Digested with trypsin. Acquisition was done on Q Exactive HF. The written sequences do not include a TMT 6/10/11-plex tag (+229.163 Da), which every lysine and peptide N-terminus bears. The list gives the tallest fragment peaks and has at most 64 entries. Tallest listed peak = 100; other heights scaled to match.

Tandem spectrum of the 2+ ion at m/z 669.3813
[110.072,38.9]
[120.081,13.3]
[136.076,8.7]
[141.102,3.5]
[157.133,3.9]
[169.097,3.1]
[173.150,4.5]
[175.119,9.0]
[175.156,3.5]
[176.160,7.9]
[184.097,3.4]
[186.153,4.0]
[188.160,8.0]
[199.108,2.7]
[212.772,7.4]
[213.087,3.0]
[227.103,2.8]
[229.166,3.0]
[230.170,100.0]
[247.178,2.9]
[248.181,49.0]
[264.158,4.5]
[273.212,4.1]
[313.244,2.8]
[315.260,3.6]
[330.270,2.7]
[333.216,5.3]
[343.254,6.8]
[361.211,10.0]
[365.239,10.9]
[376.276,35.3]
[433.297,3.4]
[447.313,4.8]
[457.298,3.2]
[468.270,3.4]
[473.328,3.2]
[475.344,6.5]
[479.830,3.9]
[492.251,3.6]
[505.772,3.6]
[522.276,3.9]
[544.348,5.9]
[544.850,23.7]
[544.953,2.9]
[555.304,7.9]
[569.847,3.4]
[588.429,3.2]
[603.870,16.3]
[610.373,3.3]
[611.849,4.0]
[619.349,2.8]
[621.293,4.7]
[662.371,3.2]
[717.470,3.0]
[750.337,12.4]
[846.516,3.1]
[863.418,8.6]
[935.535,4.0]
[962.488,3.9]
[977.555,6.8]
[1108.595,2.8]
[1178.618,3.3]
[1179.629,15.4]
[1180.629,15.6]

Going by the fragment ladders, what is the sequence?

From precursor m/z 669.3813 and charge 2+, the neutral mass comes to 1336.748 Da.

The y ions, taken from the C-terminus, build up from water plus a proton (19.018):
y1 376.276: +357.258 = K(+229.16)
y2 475.344: +99.068 = V
y3 588.429: +113.085 = L/I
y4 717.470: +129.041 = E
y5 846.516: +129.046 = E
y6 977.555: +131.039 = M
Beyond the last y ion, up to the whole peptide (MH+): 360.20 = M with the terminal +229.16

b ladder (N-terminus first), start = proton (1.007):
b1 361.211: +360.204 = M with the terminal +229.16
b2 492.251: +131.040 = M
b3 621.293: +129.042 = E
b4 750.337: +129.044 = E
b5 863.418: +113.081 = L/I
b6 962.488: +99.070 = V
Step from the final b ion to the whole peptide (MH+ - H2O): 357.26 = K(+229.16)

We match the spectrum to MMEEIVK, calculated mass 1336.750 Da. Telling L from I takes more than these masses.

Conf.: high, 99%
Fragment assignments:
230.17 → whole tag
333.22 → a1
361.21 → b1
376.28 → y1
475.34 → y2
492.25 → b2
588.43 → y3
621.29 → b3
717.47 → y4
750.34 → b4
846.52 → y5
863.42 → b5
962.49 → b6
977.56 → y6